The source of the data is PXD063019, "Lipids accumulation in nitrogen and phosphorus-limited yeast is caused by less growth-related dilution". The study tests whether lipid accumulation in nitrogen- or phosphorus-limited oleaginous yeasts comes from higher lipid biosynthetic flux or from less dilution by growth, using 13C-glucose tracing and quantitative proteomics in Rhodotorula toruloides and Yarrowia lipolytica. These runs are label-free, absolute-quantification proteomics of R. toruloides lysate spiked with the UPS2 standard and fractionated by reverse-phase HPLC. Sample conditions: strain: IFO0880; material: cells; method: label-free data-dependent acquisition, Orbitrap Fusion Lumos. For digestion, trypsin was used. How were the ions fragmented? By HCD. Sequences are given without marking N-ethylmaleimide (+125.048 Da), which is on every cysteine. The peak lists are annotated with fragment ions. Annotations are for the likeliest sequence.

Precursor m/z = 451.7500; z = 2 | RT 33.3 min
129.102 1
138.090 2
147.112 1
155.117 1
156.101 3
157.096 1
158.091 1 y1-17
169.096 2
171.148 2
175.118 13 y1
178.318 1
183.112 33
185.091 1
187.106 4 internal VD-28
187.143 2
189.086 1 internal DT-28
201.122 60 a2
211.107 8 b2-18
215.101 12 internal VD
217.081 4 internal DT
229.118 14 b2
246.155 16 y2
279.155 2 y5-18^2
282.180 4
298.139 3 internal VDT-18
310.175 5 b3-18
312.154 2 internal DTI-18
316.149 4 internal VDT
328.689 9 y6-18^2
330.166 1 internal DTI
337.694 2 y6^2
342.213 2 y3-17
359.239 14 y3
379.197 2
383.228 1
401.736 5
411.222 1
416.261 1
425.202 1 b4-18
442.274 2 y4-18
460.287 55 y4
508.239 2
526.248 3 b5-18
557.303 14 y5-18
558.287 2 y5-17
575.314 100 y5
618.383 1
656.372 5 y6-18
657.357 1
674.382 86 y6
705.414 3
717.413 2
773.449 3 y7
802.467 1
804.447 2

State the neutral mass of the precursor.
From (m/z − 1.00728) × 2 we get 901.485 Da.

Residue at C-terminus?
R, arginine.

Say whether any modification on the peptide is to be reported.
No, none.

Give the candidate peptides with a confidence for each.
EVVDTIAR [99%]

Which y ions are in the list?
y1, y2, y3, y4, y5, y6 and y7.